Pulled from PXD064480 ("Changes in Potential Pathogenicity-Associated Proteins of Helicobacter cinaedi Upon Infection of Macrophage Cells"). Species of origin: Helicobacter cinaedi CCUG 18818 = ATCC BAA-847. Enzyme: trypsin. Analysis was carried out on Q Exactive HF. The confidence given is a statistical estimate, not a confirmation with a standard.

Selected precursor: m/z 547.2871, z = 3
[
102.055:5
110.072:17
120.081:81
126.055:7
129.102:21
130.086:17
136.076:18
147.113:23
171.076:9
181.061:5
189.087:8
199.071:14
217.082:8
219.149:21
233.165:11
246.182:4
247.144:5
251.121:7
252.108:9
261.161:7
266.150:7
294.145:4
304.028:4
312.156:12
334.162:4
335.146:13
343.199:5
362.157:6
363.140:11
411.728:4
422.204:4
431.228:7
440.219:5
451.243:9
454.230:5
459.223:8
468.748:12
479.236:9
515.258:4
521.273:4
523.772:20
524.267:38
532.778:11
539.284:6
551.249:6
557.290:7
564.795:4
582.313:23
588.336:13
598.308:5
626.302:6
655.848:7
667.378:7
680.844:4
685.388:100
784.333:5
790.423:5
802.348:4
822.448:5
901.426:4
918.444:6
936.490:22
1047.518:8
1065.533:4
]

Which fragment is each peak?
102.055 [a1], 110.072 [immonium H], 120.081 [immonium F], 129.102 [y1-H2O], 130.086 [y1-NH3], 147.113 [y1], 189.087 [a2], 199.071 [b2-H2O], 217.082 [b2], 219.149 [int. FV-CO], 233.165 [int. LF-CO], 246.182 [y2], 247.144 [int. FV], 252.108 [int. GGH], 261.161 [int. LF], 312.156 [b3-H2O], 343.199 [y7++], 411.728 [y8++], 459.223 [b4-H2O], 468.748 [y10++], 523.772 [y11-H2O++], 524.267 [y11-NH3++], 532.778 [y11++], 539.284 [int. PPSASV], 582.313 [y12++], 588.336 [y6], 655.848 [y13++], 667.378 [y7-H2O], 685.388 [y7], 822.448 [y8], 936.490 [y10], 1047.518 [y11-NH3]

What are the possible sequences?
ESLFVQGGHPPSASVK (prob. 99%)

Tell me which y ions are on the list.
y1, y2, y6, y7, y8, y10, y11, y12 and y13.